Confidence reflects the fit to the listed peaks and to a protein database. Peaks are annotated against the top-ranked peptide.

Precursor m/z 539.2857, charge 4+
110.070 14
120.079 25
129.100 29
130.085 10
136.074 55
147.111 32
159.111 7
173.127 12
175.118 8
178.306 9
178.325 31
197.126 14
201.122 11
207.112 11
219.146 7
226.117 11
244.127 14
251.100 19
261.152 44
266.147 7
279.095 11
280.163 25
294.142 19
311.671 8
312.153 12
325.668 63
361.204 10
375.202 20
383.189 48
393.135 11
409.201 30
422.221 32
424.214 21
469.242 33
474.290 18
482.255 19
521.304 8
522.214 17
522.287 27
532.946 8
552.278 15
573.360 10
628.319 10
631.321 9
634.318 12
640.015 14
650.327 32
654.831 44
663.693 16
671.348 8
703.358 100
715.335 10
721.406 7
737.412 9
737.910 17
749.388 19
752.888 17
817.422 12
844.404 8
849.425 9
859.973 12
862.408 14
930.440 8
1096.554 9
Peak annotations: 147.111 [y(1)] | 654.831 [y(11)^2] | 703.358 [y(12)^2] | 469.242 [y(12)^3] | 752.888 [y(13)^2] | 817.422 [y(14)^2] | 422.221 [b(3)] | 261.152 [b(4)^2] | 650.327 [b(5)] | 325.668 [b(5)^2] | 749.388 [b(6)] | 375.202 [b(6)^2] | 849.425 [b(15)^2] | 129.100 [y(1)-H2O] | 130.085 [y(1)-NH3] | 721.406 [a(6)] | 197.126 [int. VP] | 266.147 [int. PPA] | 110.070 [Imm-H] | 120.079 [Imm-F] | 136.074 [Imm-Y]
ID: RQHVEVPPARPPFDAFYK
Confidence: 90%
Modified residues: none
Chemical formula: C101H148N28O25
Calculated mass: 2153.1170 Da
Error: -1.6 ppm
Explained intensity: 50%
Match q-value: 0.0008
From protein: Proteophosphoglycan ppg4 (FGENESH: predicted gene_14.247, A0A0K3CUC3)
Location: 213-230

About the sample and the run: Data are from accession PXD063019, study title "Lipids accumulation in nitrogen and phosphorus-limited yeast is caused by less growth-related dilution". Organisms in this study: Yarrowia lipolytica and Rhodotorula toruloides. Experimental condition: strain: IFO0880; material: cells; method: label-free data-dependent acquisition, Orbitrap Fusion Lumos. Protein cleavage by trypsin. The spectra were recorded with HCD fragmentation.